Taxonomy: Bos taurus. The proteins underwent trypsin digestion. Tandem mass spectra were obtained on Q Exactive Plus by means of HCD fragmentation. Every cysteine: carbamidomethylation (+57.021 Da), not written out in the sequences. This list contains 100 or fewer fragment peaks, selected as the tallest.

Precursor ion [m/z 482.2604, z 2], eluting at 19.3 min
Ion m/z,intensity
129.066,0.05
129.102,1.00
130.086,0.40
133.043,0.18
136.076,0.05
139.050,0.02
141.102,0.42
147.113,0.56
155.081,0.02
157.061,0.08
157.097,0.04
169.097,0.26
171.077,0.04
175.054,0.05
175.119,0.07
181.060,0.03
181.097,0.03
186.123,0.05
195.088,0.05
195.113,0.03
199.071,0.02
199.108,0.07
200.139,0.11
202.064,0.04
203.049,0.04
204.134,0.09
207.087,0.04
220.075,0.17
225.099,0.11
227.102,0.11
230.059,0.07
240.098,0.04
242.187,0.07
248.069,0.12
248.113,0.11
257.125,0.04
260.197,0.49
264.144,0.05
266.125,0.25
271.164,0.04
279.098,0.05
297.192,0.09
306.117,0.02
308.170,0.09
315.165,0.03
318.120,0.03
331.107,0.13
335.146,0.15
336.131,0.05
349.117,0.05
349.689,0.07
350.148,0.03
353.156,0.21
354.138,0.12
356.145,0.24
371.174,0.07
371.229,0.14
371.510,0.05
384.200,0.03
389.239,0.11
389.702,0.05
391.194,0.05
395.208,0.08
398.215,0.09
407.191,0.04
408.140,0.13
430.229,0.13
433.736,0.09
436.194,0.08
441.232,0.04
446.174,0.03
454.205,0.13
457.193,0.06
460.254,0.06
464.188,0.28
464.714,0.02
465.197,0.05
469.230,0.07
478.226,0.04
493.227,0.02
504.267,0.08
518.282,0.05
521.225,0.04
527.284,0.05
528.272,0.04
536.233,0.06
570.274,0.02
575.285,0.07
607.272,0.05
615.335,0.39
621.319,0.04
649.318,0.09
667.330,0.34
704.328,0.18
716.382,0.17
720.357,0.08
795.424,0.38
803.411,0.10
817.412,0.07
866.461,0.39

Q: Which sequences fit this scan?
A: PAKYDEIK
Est. probability: 99%
Alternative assignments: nothing close

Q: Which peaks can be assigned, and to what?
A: y(1)-H2O (129.10) | y(1)-NH3 (130.09) | imm Y (136.08) | a(2) (141.10) | y(1) (147.11) | b(2) (169.10) | y(2)-H2O (242.19) | y(2) (260.20) | b(3) (297.19) | y(3)-H2O (371.23) | y(3) (389.24) | y(6)-NH3²⁺ (389.70) | y(6)²⁺ (398.22) | KYD internal (407.19) | YDE internal (408.14) | y(7)²⁺ (433.74) | b(4) (460.25) | AKYD internal (478.23) | y(4) (504.27) | YDEI internal (521.23) | KYDE internal (536.23) | b(5) (575.29) | y(5)-H2O (649.32) | y(5) (667.33) | b(6) (704.33) | y(6) (795.42) | b(7) (817.41) | y(7) (866.46)